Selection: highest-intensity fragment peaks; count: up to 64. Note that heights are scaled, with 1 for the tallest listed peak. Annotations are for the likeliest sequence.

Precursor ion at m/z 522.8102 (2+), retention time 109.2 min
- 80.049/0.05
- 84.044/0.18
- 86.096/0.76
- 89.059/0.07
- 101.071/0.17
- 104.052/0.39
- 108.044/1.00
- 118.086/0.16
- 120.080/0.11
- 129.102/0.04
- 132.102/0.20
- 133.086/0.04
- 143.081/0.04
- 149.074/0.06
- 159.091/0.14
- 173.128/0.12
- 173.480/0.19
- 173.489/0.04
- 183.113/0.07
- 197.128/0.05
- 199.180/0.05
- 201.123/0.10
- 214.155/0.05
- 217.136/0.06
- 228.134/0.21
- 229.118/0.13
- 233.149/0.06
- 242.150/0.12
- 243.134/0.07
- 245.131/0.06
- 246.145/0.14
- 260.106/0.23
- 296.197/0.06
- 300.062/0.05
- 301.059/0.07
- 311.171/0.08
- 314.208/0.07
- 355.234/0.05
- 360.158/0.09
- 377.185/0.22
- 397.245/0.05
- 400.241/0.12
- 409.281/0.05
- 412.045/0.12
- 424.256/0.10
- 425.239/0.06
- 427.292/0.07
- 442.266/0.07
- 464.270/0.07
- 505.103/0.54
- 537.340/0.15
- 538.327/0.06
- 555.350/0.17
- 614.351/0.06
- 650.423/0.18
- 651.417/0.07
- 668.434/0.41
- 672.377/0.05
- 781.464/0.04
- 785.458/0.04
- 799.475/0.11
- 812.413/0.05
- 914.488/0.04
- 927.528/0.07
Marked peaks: Imm-L/I 86.096, b6 668.434, Imm-M 104.052, internal MQ 260.106, y3 377.185, y2-H2O 228.134, b6-H2O 650.423, Imm-Q-NH3 84.044, b5 555.350, a1 101.071, y1 118.086, b5-H2O 537.340, y2 246.145, y2-NH3 229.118, internal LS-CO 173.128, b2 242.150, b7 799.475, b4-H2O 424.256, internal LS 201.123, y3-NH3 360.158, b3-H2O 311.171, internal LSL 314.208, b8 927.528, internal LS-H2O 183.113, internal LSLL 427.292, b4 442.266, b4-NH3 425.239, b5-NH3 538.327, internal IM-CO 217.136, internal IM 245.131, internal LSL-H2O 296.197, a2 214.155, y7-H2O 785.458, b7-H2O 781.464
Possible peptides:
  QLSLLIMQV (firm, 99%)
Modified residues: none; Monoisotopic mass: 1043.6049 Da; Precursor mass error: +0.9 ppm; Backbone bonds with an ion: 6 of 8; Taxon: Homo sapiens; Precursor neutral mass: 1043.606 Da

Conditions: Biological source: Homo sapiens. No protease step here; the peptides were measured undigested. The peptide ions were fragmented by HCD; the mass spectrometer was Orbitrap Fusion.